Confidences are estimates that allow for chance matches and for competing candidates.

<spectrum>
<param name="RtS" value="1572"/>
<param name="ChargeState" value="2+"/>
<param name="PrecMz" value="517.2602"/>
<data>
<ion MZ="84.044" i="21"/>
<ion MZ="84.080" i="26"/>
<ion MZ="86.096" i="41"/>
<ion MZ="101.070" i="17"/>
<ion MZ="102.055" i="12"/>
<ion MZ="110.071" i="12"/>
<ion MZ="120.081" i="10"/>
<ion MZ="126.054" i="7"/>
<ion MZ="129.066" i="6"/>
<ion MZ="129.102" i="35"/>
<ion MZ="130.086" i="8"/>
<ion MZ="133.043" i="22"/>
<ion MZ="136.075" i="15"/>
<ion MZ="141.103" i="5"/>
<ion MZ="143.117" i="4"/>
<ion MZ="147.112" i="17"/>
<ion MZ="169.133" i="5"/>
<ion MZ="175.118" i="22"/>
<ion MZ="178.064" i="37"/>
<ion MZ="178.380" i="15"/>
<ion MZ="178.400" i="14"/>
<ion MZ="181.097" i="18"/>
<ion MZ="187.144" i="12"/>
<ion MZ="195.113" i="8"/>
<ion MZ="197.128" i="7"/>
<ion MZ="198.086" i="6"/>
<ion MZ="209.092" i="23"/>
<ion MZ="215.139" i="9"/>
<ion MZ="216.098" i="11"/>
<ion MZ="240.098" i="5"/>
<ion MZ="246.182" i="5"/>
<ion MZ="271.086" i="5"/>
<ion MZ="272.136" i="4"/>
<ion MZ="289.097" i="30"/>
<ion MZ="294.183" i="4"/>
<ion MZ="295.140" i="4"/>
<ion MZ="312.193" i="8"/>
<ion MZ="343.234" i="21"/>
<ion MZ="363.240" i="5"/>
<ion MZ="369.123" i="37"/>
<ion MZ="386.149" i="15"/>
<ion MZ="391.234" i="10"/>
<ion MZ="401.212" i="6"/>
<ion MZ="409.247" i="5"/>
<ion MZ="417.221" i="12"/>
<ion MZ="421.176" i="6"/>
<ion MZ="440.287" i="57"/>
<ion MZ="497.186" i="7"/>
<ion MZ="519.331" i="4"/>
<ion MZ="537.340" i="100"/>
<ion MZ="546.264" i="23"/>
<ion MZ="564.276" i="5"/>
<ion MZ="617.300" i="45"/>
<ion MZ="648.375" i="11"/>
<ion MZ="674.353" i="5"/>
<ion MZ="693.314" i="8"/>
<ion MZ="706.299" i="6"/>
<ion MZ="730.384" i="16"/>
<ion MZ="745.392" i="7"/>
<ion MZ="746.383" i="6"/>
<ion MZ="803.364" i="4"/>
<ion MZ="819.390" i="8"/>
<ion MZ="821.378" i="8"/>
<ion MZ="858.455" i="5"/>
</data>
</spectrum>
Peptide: [Gln->pyro-Glu]-QPC[Carbamidomethyl]QPPPVK
Assignment confidence: very strong, 99%
Calculated monoisotopic mass: 1032.5063 Da | Precursor mass error: -0.4 ppm | Explained intensity: 48% | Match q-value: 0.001 | Protein: Small proline-rich protein 4 (SPRR4, Q96PI1) | Protein positions: 25-33 | Species: Homo sapiens | Neutral mass: 1032.506 Da | Order taken from the database: Q1-P2
Explained peaks:
a1	84.044
immonium K-NH3	84.080
immonium Q	101.070
y1-H2O	129.102
y1-NH3	130.086
immonium C(cam)	133.043
y1	147.112
a2	181.097
b2	209.092
y2	246.182
int(PPV)	294.183
y3	343.234
b3	369.123
int(PC[Carbamidomethyl]Q)	386.149
int(PPPV)	391.234
y4	440.287
b4	497.186
y5	537.340
y6-NH3	648.375

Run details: Biological source: Homo sapiens. Facial skin collected by microdermabrasion-like sampling; bead-vortex lysis, RapiGest extraction, reduction, alkylation, trypsin digestion, desalting; nanoLC-MS/MS data-dependent acquisition on Orbitrap Fusion Lumos, label-free XIC quantitation in PatternLab V. Experimental condition: material: facial skin (microdermabrasion sample). Proteolysis was carried out with trypsin. Acquired on Orbitrap Fusion Lumos with HCD.